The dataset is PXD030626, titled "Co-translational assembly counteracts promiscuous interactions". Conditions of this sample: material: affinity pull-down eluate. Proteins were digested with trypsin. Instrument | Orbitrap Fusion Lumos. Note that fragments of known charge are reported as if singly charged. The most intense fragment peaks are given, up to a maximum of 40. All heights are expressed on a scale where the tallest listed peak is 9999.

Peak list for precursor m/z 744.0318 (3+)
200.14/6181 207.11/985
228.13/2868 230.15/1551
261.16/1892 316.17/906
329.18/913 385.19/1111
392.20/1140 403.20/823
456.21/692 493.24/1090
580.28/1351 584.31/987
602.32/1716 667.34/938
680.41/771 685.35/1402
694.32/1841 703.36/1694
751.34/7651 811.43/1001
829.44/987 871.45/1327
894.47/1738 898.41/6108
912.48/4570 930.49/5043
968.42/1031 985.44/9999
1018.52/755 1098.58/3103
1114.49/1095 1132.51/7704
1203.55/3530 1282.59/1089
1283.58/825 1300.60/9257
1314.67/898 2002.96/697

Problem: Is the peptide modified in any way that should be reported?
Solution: No modifications to list.

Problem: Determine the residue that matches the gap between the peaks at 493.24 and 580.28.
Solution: Subtraction gives 87.04, which matches the residue mass of serine (S) (87.03).

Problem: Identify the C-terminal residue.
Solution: K, lysine.

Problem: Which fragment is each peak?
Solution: {"a2": 200.14, "b2": 228.13, "internal-TK": 230.15, "y2": 261.16, "internal-PAF": 316.17, "b3": 329.18, "y3": 392.20, "internal-PAFS": 403.20, "y4": 493.24, "y5": 580.28, "y6": 694.32, "y7": 751.34, "b8-H2O": 811.43, "b8": 829.44, "y8": 898.41, "b9-H2O": 912.48, "b9": 930.49, "y9-NH3": 968.42, "y9": 985.44, "b11": 1098.58, "y10-H2O": 1114.49, "y10": 1132.51, "y11": 1203.55, "y12-H2O": 1282.59, "y12-NH3": 1283.58, "y12": 1300.60, "b13-H2O": 1314.67, "y19": 2002.96}

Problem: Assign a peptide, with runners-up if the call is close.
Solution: NITKPSSTTPAFSFGNSTMNK (firm, 99%)